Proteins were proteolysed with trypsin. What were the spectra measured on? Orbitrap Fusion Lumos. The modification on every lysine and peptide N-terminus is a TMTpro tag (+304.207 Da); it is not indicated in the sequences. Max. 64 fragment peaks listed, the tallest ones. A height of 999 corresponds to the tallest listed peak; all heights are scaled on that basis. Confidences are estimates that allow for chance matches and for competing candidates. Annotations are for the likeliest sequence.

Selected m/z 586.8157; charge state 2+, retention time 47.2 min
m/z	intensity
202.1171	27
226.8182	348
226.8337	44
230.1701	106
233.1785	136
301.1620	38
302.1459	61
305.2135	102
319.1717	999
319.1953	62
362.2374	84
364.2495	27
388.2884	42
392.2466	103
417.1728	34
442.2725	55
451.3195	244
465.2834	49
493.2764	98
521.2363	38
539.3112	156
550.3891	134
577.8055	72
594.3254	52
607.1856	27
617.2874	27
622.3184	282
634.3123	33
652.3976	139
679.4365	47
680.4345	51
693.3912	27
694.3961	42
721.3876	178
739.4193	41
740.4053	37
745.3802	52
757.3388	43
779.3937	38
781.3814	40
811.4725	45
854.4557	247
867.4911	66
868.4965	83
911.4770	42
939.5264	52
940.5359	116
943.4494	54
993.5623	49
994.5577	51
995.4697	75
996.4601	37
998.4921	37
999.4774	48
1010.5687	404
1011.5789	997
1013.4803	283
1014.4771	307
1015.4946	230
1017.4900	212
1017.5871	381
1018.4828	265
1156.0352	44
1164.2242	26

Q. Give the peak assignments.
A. [(319.1717, "y(3)"), (521.2363, "y(5)"), (634.3123, "y(6)"), (781.3814, "y(7)"), (392.2466, "b(1)"), (539.3112, "b(2)"), (652.3976, "b(3)"), (739.4193, "b(4)"), (854.4557, "b(5)"), (911.4770, "b(6)"), (301.1620, "y(3)-H2O"), (302.1459, "y(3)-NH3"), (417.1728, "y(4)-NH3"), (617.2874, "y(6)-NH3"), (364.2495, "a(1)"), (577.8055, "precursor-H2O^2"), (305.2135, "intact tag")]

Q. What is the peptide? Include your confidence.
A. SFISDGSR
Assignment confidence: almost certain

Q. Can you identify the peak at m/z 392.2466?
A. The ion observed at m/z 392.2466 is b(1). It represents the first residue (S), charge 1+.

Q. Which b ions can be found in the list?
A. b1, b2, b3, b4, b5 and b6.

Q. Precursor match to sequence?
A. Error in ppm: +0.9 (calculated m/z 586.8152).

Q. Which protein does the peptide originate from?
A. Zinc-regulated TonB-dependent outer membrane receptor (Bd3370, Q6MI10), residues 285 to 292.